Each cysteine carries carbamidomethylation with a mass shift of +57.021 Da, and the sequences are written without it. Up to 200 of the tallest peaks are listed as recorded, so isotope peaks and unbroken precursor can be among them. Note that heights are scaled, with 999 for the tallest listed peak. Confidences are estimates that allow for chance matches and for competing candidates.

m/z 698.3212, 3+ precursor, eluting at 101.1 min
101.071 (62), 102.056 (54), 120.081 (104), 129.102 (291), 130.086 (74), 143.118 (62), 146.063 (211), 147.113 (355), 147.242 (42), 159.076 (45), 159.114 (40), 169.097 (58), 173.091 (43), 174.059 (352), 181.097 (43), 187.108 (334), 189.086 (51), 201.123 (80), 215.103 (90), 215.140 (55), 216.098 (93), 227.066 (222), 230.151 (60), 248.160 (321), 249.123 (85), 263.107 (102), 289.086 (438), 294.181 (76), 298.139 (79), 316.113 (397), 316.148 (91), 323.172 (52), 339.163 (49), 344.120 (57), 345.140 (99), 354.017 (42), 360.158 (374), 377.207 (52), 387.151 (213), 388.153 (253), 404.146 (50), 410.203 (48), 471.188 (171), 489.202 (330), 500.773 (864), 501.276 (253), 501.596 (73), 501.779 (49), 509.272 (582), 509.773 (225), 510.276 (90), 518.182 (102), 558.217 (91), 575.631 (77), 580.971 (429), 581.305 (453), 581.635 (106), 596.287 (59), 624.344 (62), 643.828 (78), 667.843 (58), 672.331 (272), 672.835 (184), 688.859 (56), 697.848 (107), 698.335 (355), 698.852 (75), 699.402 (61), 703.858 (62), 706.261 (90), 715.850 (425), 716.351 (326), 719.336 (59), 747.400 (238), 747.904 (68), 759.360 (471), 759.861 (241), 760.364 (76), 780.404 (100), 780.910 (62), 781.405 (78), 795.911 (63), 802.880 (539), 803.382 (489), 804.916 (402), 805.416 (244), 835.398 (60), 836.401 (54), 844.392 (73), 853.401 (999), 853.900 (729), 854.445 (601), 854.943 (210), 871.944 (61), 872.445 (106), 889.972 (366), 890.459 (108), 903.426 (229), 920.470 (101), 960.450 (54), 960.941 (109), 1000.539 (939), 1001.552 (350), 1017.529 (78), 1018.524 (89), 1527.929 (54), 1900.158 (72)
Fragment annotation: 101.07 -> imm. Q; 102.06 -> imm. E; 129.10 -> y1-H2O; 130.09 -> y1-NH3; 146.06 -> a1; 147.11 -> y1; 174.06 -> b1; 187.11 -> int DV-CO; 189.09 -> int TS; 201.12 -> int VT; 215.10 -> int DV; 230.15 -> y2-H2O; 248.16 -> y2; 289.09 -> b2; 298.14 -> int DVT-H2O; 316.15 -> int DVT; 360.16 -> a3; 377.21 -> y3; 388.15 -> b3; 471.19 -> b4-H2O; 489.20 -> b4; 500.77 -> y8++; 501.28 -> y8++ 13C; 501.78 -> y8++ 13C2; 558.22 -> b5-H2O; 624.34 -> int PRQIE; 643.83 -> y12++; 672.33 -> y13++; 672.84 -> y13++ 13C; 715.85 -> y14++; 716.35 -> y14++ 13C; 747.40 -> y6; 759.36 -> y15++; 759.86 -> y15++ 13C; 760.36 -> y15++ 13C2; 802.88 -> y16++; 803.38 -> y16++ 13C; 844.39 -> y17-H2O++; 853.40 -> y17++; 853.90 -> y17++ 13C; 960.45 -> y19++; 1000.54 -> y8
Top candidate: [Acetyl]-MDVTSSSGGGGDPRQIEETK
Conf.: firm, 99%
Theoretical neutral mass: 2091.9379 Da
Error: +1.9 ppm
Bond coverage: 13 of 19
Protein match: C-Maf-inducing protein (CMIP, Q8IY22)
Protein's organism: Homo sapiens
Measured neutral mass: 2091.942 Da
Order taken from the database: G9-D12, P13-R14, Q15-E17

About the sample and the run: Sampled organism(s): Homo sapiens. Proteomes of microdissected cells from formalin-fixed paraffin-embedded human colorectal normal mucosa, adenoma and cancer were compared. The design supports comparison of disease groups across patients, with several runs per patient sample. Sample conditions: material: colorectal tissue, microdissected cells (FFPE); clinical group: adenoma. The peptides result from digestion with trypsin. Fragmentation by HCD.